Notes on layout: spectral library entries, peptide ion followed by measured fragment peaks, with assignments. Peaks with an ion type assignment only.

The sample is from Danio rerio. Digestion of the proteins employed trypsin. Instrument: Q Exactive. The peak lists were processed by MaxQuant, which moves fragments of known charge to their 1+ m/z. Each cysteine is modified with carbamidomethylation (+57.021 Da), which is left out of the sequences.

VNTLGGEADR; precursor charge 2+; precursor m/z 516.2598
102.055 6 E immonium
158.092 5 y(1)-NH3
175.119 31 y(1)
186.124 3 a(2)
187.143 10 internal-TL-CO
188.102 3 internal-NT-CO
197.092 11 b(2)-NH3
197.128 3 internal-TL-H2O
198.087 6 internal-NT-H2O
214.118 34 b(2)
215.140 3 internal-TL
216.098 12 internal-NT
244.093 2 internal-GGE
297.155 15 b(3)-H2O
315.166 20 b(3)
361.182 8 y(3)
400.697 4 y(8)-H2O 2+
457.719 5 y(9)-H2O 2+
458.216 6 y(9)-H2O 2+ M+1
547.248 12 y(5)
604.267 100 y(6)
717.350 38 y(7)
818.396 44 y(8)
914.429 3 y(9)-H2O
932.434 9 y(9)
Conf.: very high, 99%

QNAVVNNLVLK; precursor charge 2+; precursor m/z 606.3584
101.071 23 a(1)
129.102 48 y(1)-H2O
130.086 33 y(1)-NH3
143.118 14 internal-AV-CO
147.113 73 y(1)
171.113 9 internal-AV
185.165 19 internal-LV-CO
213.160 7 internal-LV
225.098 20 b(2)-H2O
226.082 45 b(2)-NH3
229.093 10 internal-NN
243.110 28 b(2)
260.197 44 y(2)
296.136 12 b(3)-H2O
297.119 64 b(3)-NH3
314.146 23 b(3)
328.161 12 internal-VNN
342.176 25 internal-NNL
359.264 20 y(3)
395.201 11 b(4)-H2O
396.184 18 b(4)-NH3
441.245 29 internal-VNNL
586.391 10 y(5)
608.309 9 b(6)-H2O
700.434 44 y(6)
722.353 30 b(7)-H2O
799.503 100 y(7)
835.439 31 b(8)-H2O
898.570 30 y(8)
969.607 25 y(9)
Conf.: very high, 99%

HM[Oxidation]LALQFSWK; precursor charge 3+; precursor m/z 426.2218
101.071 25 Q immonium
110.072 40 H immonium
120.081 100 F immonium
129.102 31 y(1)-H2O
130.086 18 y(1)-NH3
147.113 32 y(1)
159.091 47 W immonium
235.111 12 b(4) 2+
246.123 6 internal-SW-CO
274.118 6 internal-SW
285.101 31 b(2)
332.161 5 internal-M[Oxidation]LA
333.190 31 y(2)
380.174 9 b(3)-H2O
398.185 41 b(3)
405.223 10 b(4)-CH4SO
420.224 28 y(3)
441.224 4 a(4)
469.222 74 b(4)
554.310 6 a(5)
567.291 38 y(4)
582.305 22 b(5)
677.340 6 y(5)-H2O
678.321 27 y(5)-NH3
695.348 7 y(5)
Conf.: very high, 99%